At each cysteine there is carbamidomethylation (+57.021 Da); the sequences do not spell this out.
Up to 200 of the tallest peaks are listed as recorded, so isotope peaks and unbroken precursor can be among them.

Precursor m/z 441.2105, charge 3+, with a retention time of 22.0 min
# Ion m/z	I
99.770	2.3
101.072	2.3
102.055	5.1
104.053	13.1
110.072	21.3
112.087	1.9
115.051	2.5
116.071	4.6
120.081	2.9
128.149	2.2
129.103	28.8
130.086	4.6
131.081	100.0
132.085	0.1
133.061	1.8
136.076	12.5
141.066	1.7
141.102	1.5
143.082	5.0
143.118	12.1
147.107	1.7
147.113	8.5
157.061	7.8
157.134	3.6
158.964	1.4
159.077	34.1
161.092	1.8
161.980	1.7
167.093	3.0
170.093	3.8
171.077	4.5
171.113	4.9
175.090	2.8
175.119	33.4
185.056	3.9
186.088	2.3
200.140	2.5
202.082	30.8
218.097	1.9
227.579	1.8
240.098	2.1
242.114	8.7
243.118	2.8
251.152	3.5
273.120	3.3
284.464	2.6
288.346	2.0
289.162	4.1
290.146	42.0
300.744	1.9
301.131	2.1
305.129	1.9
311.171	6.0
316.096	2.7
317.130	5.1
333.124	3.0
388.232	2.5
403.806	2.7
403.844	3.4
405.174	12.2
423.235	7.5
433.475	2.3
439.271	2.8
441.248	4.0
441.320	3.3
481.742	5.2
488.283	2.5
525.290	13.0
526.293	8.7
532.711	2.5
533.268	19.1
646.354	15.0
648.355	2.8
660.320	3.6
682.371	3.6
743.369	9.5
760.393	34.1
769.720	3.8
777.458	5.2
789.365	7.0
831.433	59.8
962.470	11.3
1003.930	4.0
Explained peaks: 104.053 -> imm(M), 112.087 -> imm(R-NH3), 131.081 -> a(2)+, 132.085 -> a(2)+ 13C, 141.066 -> b(2)-H2O+, 159.077 -> b(2)+, 175.119 -> y(1)+, 186.088 -> int. AN, 202.082 -> int. SN, 273.120 -> y(2)-NH3+, 290.146 -> y(2)+, 317.130 -> int. NMA, 333.124 -> int. SNM, 405.174 -> y(3)+, 481.742 -> y(8)++, 533.268 -> y(4)+, 646.354 -> y(5)+, 743.369 -> y(6)-NH3+, 760.393 -> y(6)+, 789.365 -> b(8)+, 831.433 -> y(7)+, 962.470 -> y(8)+
Call: SASNMANIKDDR
Certainty: 0.99
Formula: C51H88N18O21S
Precursor mass error: +0.3 ppm
Explained intensity: 61%
Protein match: Ras-associating domain-containing protein (A0A3Q0KQU8)
Position in protein: 239-250
Organism: Schistosoma mansoni
Precursor neutral mass: 1320.610 Da
Stretches of unproven order: S1-A2, S3-N4

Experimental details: The sample was taken from Schistosoma mansoni. Recorded for this sample: material: esophageal fragment; time: adult, 45 days after mouse infection. enzyme=trypsin.